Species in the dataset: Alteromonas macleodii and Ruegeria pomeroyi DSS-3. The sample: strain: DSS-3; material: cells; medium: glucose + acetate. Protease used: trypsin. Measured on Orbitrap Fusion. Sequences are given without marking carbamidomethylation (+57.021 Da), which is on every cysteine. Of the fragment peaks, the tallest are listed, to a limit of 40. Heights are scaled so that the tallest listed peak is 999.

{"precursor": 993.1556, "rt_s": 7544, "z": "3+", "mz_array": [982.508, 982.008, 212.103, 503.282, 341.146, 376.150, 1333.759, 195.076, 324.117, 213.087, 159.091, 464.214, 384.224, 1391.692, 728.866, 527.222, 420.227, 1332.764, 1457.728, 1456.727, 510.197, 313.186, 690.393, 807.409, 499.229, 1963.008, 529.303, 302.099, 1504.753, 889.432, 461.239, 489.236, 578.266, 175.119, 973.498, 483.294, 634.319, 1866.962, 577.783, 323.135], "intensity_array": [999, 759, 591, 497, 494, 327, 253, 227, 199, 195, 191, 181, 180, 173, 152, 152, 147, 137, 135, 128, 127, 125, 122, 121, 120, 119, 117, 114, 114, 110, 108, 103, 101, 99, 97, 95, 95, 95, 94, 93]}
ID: NPEWPDYIPPGPDNPLGTHALYLSWK [toss-up, 60%]
Ion assignments: y18^2+i = 982.508, y18^2 = 982.008, b2 = 212.103, b3 = 341.146, PDY internal = 376.150, b2-17 = 195.076, b3-17 = 324.117, imm(W) = 159.091, PPGPD internal = 464.214, b4 = 527.222, y3 = 420.227, b4-17 = 510.197, a4 = 499.229, y18 = 1963.008, PDYI internal = 489.236, y18-17^2 = 973.498, b3-18 = 323.135